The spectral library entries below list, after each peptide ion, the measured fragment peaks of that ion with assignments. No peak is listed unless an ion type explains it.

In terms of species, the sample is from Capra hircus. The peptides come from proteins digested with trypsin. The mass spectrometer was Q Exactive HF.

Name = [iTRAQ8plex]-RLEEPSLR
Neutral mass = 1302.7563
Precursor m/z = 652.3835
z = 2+
m/z | intensity | annotation
102.06 | 81 | immonium E
112.09 | 184 | immonium R-NH3
157.10 | 80 | internal PS-CO
158.09 | 242 | y1-NH3
175.12 | 1000 | y1
185.09 | 73 | internal PS
243.14 | 68 | internal LE
271.18 | 64 | y2-NH3
288.21 | 73 | y2
416.74 | 201 | b4++
455.26 | 182 | y4-NH3
461.31 | 146 | b1
465.27 | 194 | b5++
472.29 | 841 | y4
499.78 | 151 | b6-H2O++
508.78 | 198 | b6++
557.38 | 94 | b2-NH3
565.33 | 84 | b7++
601.33 | 205 | y5
643.87 | 817 | precursor-NH3++
675.45 | 99 | a3
686.41 | 213 | b3-NH3
703.43 | 289 | b3
730.38 | 101 | y6
815.46 | 238 | b4-NH3
832.48 | 426 | b4
843.47 | 192 | y7
998.56 | 192 | b6-H2O
1016.57 | 121 | b6
1129.66 | 114 | b7
Match probability: 99%

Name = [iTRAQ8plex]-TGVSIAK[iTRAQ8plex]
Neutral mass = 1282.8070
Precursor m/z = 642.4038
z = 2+
m/z | intensity | annotation
305.21 | 351 | tag ion
406.26 | 523 | b1
445.27 | 331 | b2-H2O
451.31 | 837 | y1
463.28 | 958 | b2
522.35 | 869 | y2
534.35 | 678 | a3
562.35 | 984 | b3
621.39 | 146 | a4
631.37 | 798 | b4-H2O
633.41 | 123 | precursor-H2O++
635.44 | 158 | y3
649.38 | 1000 | b4
722.47 | 479 | y4
734.47 | 287 | a5
744.45 | 401 | b5-H2O
762.46 | 506 | b5
821.53 | 118 | y5
833.50 | 347 | b6
878.56 | 300 | y6
Match probability: 90%

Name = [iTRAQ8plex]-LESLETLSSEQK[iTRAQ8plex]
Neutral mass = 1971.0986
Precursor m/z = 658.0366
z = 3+
m/z | intensity | annotation
101.07 | 268 | immonium Q
102.06 | 679 | immonium E
305.21 | 660 | tag ion
418.29 | 547 | b1
451.32 | 701 | y1
547.34 | 487 | b2
562.34 | 489 | y2-NH3
579.38 | 276 | y2
616.35 | 344 | b3-H2O
634.37 | 1000 | b3
747.45 | 452 | b4
876.50 | 728 | b5
959.52 | 636 | b6-H2O
977.56 | 407 | b6
Match probability: 99%